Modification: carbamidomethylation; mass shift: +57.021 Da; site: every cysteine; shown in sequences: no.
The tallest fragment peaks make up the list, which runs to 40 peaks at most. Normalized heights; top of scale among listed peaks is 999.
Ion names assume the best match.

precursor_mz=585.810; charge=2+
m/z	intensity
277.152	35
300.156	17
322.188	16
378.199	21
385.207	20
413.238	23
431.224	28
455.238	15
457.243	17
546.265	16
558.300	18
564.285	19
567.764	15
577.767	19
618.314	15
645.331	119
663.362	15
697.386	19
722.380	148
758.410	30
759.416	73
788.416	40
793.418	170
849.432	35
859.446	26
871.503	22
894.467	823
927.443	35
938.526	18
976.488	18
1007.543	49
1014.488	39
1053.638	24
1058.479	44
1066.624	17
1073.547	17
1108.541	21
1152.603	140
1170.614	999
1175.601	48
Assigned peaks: 277.152 b2, 322.188 y2, 378.199 b3, 431.224 b4-H2O, 663.362 b5, 722.380 y5, 793.418 y6, 849.432 b7, 894.467 y7, 1007.543 y8, 1170.614 parent
Leading candidate: YITAK(+86.04)ADFR [very likely]
Formula: C54H83N13O16 | Bond coverage: 6 of 8 | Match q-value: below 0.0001 | Stretches of unproven order: A6-D7, F8-R9

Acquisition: The sample derives from Mus musculus. Experimental condition: material: kidney. Proteolysis was carried out with trypsin. Note that the instrument was timsTOF Pro. Where isotope peaks gave a fragment's charge, it was converted to its singly charged m/z.